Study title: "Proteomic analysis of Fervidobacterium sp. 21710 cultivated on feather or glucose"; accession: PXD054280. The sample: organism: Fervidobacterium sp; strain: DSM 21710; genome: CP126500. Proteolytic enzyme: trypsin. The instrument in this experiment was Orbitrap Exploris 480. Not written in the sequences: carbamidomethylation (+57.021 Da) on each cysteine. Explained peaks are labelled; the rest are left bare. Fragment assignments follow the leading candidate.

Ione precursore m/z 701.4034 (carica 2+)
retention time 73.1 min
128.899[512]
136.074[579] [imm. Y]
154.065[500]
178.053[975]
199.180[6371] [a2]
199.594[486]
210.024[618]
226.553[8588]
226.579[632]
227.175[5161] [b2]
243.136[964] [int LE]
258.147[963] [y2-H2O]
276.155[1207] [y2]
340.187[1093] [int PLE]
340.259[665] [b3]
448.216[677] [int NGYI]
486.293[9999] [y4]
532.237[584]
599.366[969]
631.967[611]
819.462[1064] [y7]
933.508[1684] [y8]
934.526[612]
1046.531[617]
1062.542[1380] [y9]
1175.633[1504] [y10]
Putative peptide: ILLENGYIPLEK, 99%
Formula: C66H108N14O19
Calculated monoisotopic mass: 1400.7915 Da
Cleavages seen: 6 of 11
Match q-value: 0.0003
Observed mass: 1400.792 Da
Residues whose order the peaks leave open: G6-I8, P9-L10, E11-K12